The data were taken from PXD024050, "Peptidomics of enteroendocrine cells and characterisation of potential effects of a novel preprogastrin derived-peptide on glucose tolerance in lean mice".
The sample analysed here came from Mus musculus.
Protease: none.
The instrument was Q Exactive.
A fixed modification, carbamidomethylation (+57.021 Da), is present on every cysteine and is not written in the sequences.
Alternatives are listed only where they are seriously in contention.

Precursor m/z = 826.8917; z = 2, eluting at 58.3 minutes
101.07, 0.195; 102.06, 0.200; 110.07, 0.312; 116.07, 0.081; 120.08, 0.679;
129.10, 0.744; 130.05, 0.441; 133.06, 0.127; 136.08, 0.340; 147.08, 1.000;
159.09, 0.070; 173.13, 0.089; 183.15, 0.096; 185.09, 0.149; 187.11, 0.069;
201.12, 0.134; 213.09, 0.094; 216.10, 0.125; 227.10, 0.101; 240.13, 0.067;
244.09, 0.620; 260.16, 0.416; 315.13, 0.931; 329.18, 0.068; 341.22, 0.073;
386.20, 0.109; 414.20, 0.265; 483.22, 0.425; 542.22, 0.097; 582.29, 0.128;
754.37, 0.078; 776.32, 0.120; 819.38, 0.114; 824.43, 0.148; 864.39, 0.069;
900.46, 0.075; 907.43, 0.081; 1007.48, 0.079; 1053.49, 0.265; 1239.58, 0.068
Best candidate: DQAVSVSFGGTEGSALQ
ID confidence: highly likely
Elemental formula: C69H109N19O28
Precursor mass error: -0.1 ppm
Neutral mass: 1651.769 Da
Annotation: 101.07: immonium Q; 102.06: immonium E; 120.08: immonium F; 130.05: y1-NH3; 147.08: y1; 187.11: internal VS; 216.10: a2; 244.09: b2; 260.16: y2; 315.13: b3; 329.18: internal GSAL; 386.20: a4; 414.20: b4; 483.22: b5-H2O; 582.29: b6-H2O; 819.38: y9; 1053.49: y11; 1239.58: y13